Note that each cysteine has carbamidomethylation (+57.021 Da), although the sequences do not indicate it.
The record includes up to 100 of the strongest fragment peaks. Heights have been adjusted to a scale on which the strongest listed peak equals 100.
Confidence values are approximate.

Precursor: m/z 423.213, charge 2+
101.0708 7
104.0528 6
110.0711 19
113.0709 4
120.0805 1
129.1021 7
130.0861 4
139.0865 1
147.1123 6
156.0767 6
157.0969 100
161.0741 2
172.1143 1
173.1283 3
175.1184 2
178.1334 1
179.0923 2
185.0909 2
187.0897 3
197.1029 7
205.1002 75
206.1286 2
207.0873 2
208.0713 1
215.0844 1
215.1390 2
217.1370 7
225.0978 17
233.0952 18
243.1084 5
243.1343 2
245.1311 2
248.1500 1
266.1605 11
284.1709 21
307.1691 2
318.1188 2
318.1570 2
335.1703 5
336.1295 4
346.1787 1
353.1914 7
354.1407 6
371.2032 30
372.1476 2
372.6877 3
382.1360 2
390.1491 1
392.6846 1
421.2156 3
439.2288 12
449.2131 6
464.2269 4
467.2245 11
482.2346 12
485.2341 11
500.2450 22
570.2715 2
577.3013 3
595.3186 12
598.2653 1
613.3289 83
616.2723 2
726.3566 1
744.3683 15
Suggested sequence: TMLESHK
Chance of being right: 99%
Modifications: none
Elemental formula: C35H60N10O12S
Monoisotopic mass: 844.4113 Da
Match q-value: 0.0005
Precursor neutral mass: 844.411 Da
Order not shown by the fragments: none
Identified fragments:
  613.3289 y5
  205.1002 a2
  371.2032 y3
  500.2450 y4
  284.1709 y2
  110.0711 immonium H
  233.0952 b2
  225.0978 int SH
  744.3683 y6
  482.2346 y4-H2O
  595.3186 y5-H2O
  266.1605 y2-H2O
  467.2245 int LESH
  129.1021 y1-H2O
  197.1029 int SH-CO
  353.1914 y3-H2O
  217.1370 int ML-CO
  104.0528 immonium M
  354.1407 int ESH
  147.1123 y1
  336.1295 int ESH-H2O
  130.0861 y1-NH3
  372.6877 y6²⁺
  245.1311 int ML
  307.1691 y5²⁺
  215.1390 int LE-CO
  243.1343 int LE
  207.0873 int SH-H2O
  726.3566 y6-H2O
  346.1787 b3
  215.0844 b2-H2O

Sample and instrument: Digestion enzyme: trypsin. Acquisition instrument: Orbitrap Fusion Lumos.